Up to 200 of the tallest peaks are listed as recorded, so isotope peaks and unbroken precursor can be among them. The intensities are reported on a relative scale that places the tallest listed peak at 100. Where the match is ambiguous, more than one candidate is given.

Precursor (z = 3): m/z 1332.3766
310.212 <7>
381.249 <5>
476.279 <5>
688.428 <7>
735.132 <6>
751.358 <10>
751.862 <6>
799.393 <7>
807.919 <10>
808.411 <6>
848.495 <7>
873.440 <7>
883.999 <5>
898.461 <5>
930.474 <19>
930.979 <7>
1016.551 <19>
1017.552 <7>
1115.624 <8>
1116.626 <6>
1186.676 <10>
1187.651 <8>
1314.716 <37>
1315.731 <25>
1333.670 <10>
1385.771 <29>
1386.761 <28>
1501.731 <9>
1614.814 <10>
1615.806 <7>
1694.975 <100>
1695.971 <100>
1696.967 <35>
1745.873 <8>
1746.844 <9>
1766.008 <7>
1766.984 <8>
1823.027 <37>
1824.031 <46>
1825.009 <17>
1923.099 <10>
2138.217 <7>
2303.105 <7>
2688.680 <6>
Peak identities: y4 (476.28), y6 +VI (688.43), y9 +QAE (1016.55), y10 +V (1115.62), y11 +A (1186.68), y13 +GA (1314.72), y14 +A (1385.77), y17 +PLV (1694.98), y18 +A (1766.01), y19 +G (1823.03), b8 (799.39), b9 +V (898.46), b14 (1501.73), b14^2 (751.36), b15 +L (1614.81), b15^2 (807.92), b16 +M (1745.87), b16^2 (873.44), internal-PLV (310.21), internal-APLV (381.25), b14^2 iso1 (751.86), y9 iso1 (1017.55), y10 iso1 (1116.63), b15 iso1 (1615.81), y17 iso1 (1695.97), y17 iso2 (1696.97), y19 iso1 (1824.03)
Sequence: LNAEAGDKVQFNDVLMIGSAVGAPLVAGAAVQAEVIDTIK
Estimated confidence: 0.90
Other contenders: n/a
Modified residues: none | Elemental formula: C176H292N46O57S | Calculated monoisotopic mass: 3994.1085 Da | Error: -0.1 ppm | Share of listed intensity explained: 75% | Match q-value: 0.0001 | Protein: Large ribosomal subunit protein bL21 (rplU, A1B9H5) | Position in protein: 25-64 | Order not fixed by the main ion series: L1-K8, Q10-V14, I17-V21, P24-V26, G28-A29, Q32-E34, V35-I36, D37-K40

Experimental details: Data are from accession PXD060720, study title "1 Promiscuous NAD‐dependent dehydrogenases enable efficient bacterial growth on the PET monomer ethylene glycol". Species sampled: Paracoccus denitrificans SD1. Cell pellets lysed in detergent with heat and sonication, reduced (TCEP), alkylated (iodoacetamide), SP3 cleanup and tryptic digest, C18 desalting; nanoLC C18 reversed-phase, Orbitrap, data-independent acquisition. Recorded for this sample: material: cells. Digestion enzyme: trypsin. The mass spectrometer used was Orbitrap Exploris 480, with HCD as the fragmentation method.